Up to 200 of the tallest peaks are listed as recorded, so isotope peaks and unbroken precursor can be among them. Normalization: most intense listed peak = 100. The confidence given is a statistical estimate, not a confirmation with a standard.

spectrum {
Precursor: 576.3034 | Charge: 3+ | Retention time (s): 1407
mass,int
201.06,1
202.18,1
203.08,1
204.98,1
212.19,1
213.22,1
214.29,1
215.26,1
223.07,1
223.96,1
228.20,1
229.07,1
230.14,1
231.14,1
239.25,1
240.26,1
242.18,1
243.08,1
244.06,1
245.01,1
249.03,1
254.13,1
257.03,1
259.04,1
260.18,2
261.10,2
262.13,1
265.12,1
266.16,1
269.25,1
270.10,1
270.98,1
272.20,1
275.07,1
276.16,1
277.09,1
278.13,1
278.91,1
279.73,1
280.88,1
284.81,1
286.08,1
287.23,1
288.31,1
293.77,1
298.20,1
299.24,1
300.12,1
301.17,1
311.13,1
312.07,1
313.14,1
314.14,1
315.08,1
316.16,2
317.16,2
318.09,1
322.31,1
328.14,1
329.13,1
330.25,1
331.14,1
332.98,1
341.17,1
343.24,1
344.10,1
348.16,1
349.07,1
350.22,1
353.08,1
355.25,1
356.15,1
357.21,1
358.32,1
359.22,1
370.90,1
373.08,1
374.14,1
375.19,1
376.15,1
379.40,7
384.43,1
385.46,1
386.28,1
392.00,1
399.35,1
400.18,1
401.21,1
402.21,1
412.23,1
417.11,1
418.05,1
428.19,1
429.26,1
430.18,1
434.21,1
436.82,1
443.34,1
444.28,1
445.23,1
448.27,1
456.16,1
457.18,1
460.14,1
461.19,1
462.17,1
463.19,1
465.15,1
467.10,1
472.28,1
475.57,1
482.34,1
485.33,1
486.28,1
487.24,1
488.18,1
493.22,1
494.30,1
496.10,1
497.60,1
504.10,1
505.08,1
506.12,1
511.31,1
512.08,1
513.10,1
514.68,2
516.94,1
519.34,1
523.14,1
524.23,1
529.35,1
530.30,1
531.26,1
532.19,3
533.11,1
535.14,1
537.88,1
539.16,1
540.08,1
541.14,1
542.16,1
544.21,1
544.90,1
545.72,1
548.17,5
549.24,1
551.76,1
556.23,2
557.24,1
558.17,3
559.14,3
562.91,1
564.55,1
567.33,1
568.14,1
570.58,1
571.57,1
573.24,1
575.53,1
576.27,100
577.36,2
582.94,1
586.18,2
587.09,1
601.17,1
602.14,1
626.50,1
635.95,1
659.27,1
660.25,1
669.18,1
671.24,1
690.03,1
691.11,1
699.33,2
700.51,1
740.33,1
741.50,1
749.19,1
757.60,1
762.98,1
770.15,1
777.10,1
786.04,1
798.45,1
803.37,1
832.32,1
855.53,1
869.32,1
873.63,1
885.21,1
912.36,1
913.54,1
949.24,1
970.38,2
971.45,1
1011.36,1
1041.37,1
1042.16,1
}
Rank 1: GRNEEIVGDAIQNRR
Assignment confidence: confident, 99%
Elemental formula: C69H119N27O25
Monoisotopic mass: 1725.8870 Da
Precursor error: +0.8 ppm
Share of listed intensity explained: 12%
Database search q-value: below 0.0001
From protein: Uncharacterized oxidoreductase YqkF (yqkF, P54569)
Location: 54-68
Organism: Bacillus subtilis
Observed mass: 1725.888 Da
What each peak is:
ion	m/z
y3	445.23
y4	573.24
y6²⁺	379.40
y9²⁺	514.68
y10²⁺	571.57
y11²⁺	635.95
b3	328.14
b4	457.18
b5	586.18
b6	699.33
b9	970.38
b14²⁺	777.10
y4-NH3	556.23
precursor-H2O³⁺	570.58
y4-NH3 iso1	557.24
b5 iso1	587.09
b6 iso1	700.51
b9 iso1	971.45

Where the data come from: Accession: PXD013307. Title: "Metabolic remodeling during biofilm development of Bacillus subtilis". This one is from Bacillus subtilis subsp. subtilis NCIB 3610 = ATCC 6051 = DSM 10. Digestion enzyme: trypsin. Fragmentation = HCD. Fragments were measured at unit resolution, so match them within 0.5 m/z.